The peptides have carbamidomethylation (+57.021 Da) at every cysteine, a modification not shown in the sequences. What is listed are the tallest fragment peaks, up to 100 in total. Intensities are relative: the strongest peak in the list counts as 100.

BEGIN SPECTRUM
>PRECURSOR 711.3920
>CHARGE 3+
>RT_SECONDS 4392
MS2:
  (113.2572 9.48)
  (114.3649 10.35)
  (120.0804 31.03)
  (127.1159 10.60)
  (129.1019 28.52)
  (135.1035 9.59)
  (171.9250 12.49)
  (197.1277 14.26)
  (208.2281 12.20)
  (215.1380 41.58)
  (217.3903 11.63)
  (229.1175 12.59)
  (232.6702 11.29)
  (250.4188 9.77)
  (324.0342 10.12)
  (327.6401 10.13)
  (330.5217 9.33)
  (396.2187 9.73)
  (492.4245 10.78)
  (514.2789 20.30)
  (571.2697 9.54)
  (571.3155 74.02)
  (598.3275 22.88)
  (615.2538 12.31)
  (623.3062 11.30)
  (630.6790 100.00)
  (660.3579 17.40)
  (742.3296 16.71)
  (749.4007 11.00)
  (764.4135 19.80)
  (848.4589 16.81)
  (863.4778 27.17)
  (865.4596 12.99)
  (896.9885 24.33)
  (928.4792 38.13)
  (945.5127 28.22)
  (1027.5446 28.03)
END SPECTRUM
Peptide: ELPPVVEELVVGGKDPLADR (0.90)
Precursor error: +0.8 ppm | Matched intensity: 55% | Bond coverage: 8 of 19 | Order not fixed by the main ion series: E1-L2, E8-V10, G12-D15, P16-R20
Peaks accounted for: 215.14 = a2; 514.28 = y10++; 571.32 = y5; 598.33 = y17+++; 630.68 = y18+++; 749.40 = y14++; 764.41 = b7; 848.46 = y16++; 896.99 = y17++; 928.48 = y9; 945.51 = y18++; 1027.54 = y10

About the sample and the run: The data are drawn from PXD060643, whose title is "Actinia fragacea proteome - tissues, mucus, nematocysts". Sample: Actinia fragacea. The sample: extract: SDT buffer protein extract, trypsin digest. The enzyme used for digestion was trypsin. Analysis was carried out on Q Exactive HF.